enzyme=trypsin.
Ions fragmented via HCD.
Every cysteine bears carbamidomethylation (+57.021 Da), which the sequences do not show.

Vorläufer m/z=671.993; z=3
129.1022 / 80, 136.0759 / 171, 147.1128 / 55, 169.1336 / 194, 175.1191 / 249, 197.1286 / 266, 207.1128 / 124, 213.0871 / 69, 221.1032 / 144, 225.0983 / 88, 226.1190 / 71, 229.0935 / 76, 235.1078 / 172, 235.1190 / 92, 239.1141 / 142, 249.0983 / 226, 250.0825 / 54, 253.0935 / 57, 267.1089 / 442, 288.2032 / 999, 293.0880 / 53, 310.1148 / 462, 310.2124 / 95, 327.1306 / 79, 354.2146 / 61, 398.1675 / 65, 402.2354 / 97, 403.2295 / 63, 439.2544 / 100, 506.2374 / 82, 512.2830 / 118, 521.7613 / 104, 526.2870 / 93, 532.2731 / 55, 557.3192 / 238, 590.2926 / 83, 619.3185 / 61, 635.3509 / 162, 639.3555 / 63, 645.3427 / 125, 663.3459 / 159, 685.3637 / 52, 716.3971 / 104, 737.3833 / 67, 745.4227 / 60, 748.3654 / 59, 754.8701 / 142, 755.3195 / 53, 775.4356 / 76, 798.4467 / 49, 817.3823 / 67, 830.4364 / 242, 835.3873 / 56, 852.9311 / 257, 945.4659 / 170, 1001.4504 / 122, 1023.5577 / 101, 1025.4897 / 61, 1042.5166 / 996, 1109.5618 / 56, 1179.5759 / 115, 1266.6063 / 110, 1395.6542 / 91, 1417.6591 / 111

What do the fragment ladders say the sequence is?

Precursor m/z 671.993 at 3+ works out to 2012.957 Da neutral mass.

The y series goes from the C-terminus, and its starting value is water plus a proton (19.018):
y1 175.1191: +156.1013 = R
y2 288.2032: +113.0841 = L/I
y3 403.2295: +115.0263 = D
y4 532.2731: +129.0436 = E
y6 716.3971: +184.1240 = a gap that may be A + L/I (this step gives no order)
y7 830.4364: +114.0393 = N
y8 945.4659: +115.0295 = D
y9 1042.5166: +97.0507 = P
y10 1179.5759: +137.0593 = H
y11 1266.6063: +87.0304 = S
y12 1395.6542: +129.0479 = E
MH+ exceeds the last y ion by 618.31, corresponding to an unread stretch

Here is the b series, read from the N-terminus and starting from a proton (1.007):
b? 310.1148: +309.1075 = an unread stretch
b? 506.2374: +196.1226 = a gap that may be P + V (this step gives no order)
b? 619.3185: +113.0811 = L/I
b? 748.3654: +129.0469 = E
b? 835.3873: +87.0219 = S

From these steps alone: (309.1075 Da)(196.1226 Da)LESHPDN(184.1240 Da)EDLR. L stands for leucine or isoleucine, which have the same mass.

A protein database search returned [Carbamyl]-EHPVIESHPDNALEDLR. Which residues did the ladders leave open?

309.1075 = [Carbamyl]-EH (calculated 309.107)
196.1226 = PV (calculated 196.121)
184.1240 = AL (calculated 184.121)
Peptide mass: 2012.955 Da (calculated).

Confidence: 0.99
Identified fragments: {"169.1336": "PV-CO internal", "175.1191": "y1", "197.1286": "PV internal", "213.0871": "PD internal", "225.0983": "SH internal", "235.1190": "HP internal", "288.2032": "y2", "310.1148": "b2", "310.2124": "PVI internal", "327.1306": "PDN internal", "398.1675": "PDNA internal", "403.2295": "y3", "439.2544": "PVIE internal", "506.2374": "b4", "521.7613": "y9++", "526.2870": "PVIES internal", "532.2731": "y4", "590.2926": "y10++", "619.3185": "b5", "663.3459": "PVIESH internal", "716.3971": "y6", "748.3654": "b6", "754.8701": "y13++", "817.3823": "b7-H2O", "830.4364": "y7", "835.3873": "b7", "852.9311": "y15++", "945.4659": "y8", "1025.4897": "y9-NH3", "1042.5166": "y9", "1179.5759": "y10", "1266.6063": "y11", "1395.6542": "y12"}